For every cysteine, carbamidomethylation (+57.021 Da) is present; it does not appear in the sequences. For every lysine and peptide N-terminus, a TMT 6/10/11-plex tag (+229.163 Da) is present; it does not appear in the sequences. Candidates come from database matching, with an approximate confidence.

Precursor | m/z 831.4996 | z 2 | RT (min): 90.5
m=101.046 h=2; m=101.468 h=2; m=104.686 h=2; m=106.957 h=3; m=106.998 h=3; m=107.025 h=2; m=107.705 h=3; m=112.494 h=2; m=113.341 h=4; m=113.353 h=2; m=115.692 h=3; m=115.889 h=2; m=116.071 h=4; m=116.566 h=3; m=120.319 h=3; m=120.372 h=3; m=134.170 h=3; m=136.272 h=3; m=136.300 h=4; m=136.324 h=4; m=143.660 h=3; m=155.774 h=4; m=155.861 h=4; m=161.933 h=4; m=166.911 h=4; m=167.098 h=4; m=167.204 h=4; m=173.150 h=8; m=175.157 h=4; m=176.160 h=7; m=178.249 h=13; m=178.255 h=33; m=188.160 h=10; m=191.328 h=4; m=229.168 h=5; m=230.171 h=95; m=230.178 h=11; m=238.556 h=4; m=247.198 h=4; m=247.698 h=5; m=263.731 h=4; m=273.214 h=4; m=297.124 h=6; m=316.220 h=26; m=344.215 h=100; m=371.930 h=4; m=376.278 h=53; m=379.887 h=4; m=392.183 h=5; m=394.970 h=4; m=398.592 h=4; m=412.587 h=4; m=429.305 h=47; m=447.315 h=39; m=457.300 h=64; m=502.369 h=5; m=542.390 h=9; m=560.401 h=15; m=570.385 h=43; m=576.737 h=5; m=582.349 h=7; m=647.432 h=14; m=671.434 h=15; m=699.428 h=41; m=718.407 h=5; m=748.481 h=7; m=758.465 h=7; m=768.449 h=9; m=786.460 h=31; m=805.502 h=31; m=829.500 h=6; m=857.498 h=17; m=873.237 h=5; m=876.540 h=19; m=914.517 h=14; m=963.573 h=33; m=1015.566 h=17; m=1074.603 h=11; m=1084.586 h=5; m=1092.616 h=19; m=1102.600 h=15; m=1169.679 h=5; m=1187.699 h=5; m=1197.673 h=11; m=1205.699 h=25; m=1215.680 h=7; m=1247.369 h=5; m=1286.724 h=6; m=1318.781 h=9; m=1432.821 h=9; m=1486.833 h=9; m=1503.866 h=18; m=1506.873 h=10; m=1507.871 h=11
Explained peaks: 230.171 (cleaved tag), 316.220 (a1), 344.215 (b1), 376.278 (y1), 429.305 (a2), 447.315 (y2), 457.300 (b2), 542.390 (a3), 560.401 (y3), 570.385 (b3), 647.432 (y4), 671.434 (a4), 699.428 (b4), 748.481 (y5), 758.465 (a5), 768.449 (b5-H2O), 786.460 (b5), 805.502 (y6), 829.500 (a6), 857.498 (b6), 876.540 (y7), 914.517 (b7), 963.573 (y8), 1015.566 (b8), 1074.603 (y9-H2O), 1084.586 (b9-H2O), 1092.616 (y9), 1102.600 (b9), 1187.699 (y10-H2O), 1197.673 (b10-H2O), 1205.699 (y10), 1215.680 (b10), 1286.724 (b11), 1318.781 (y11)
Possible identities:
- NILESAGTSLAK [0.99]
PTMs: only the fixed ones | Chemical formula: C67[13C]8H130N16[15N]2O23 | Error: +4.9 ppm | Cleavages seen: 11 of 11 | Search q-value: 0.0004 | Observed mass: 1660.985 Da | Order taken from the database: none

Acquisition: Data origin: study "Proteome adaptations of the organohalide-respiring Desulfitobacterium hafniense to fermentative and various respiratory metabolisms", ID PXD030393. Taxon: Desulfitobacterium hafniense DCB-2. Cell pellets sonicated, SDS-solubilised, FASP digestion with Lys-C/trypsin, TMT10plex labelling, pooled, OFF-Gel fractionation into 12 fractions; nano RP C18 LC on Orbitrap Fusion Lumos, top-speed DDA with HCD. Protein cleavage by trypsin. Spectra from Orbitrap Fusion Lumos, fragmentation method HCD.